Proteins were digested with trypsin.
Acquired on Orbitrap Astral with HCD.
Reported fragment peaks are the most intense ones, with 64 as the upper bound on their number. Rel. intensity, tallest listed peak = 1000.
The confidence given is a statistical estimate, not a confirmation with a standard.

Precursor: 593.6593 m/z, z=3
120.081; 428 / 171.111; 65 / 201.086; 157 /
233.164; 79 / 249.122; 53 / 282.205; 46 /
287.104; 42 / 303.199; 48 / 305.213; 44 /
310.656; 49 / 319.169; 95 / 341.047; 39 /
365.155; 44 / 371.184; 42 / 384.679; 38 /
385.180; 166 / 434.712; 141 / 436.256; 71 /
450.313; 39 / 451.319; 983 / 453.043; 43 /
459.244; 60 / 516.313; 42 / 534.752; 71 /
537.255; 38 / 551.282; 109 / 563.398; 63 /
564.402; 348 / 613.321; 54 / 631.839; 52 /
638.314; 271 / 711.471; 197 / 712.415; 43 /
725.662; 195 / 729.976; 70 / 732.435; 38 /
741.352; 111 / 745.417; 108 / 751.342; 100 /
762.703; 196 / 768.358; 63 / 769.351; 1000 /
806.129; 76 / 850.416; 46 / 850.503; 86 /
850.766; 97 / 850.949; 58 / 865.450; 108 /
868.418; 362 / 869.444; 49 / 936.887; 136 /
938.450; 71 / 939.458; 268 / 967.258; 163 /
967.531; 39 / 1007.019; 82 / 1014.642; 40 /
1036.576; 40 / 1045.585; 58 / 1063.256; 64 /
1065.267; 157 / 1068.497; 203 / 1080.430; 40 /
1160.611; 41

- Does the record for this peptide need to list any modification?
  The answer is yes: a TMTpro tag on the N-terminus and a TMTpro tag on K10.

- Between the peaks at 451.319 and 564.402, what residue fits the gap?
  The peaks are 113.083 apart, matching leucine or isoleucine (L/I) with residue mass 113.084.

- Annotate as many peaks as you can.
  451.32 is y1 +K[TMTpro], 564.40 is y2 +L, 711.47 is y3 +F, 436.26 is b1 +[TMTpro]-M, 551.28 is b2 +D, 638.31 is b3 +S, 769.35 is b4 +M, 868.42 is b5 +V, 939.46 is b6 +A, 1068.50 is b7 +E, 751.34 is b4-H2O, 850.42 is b5-H2O, 171.11 is internal VA, 201.09 is internal AE, 120.08 is immonium F, 305.21 is tag ion

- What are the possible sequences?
  [TMTpro]-MDSMVAEFLK[TMTpro]
Probability correct: 99%
Next best: nothing close

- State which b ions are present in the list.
  b1, b2, b3, b4, b5, b6 and b7.

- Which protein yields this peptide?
  Adenylyl cyclase-associated protein 2 (CAP2, P40123), residues 53 to 62.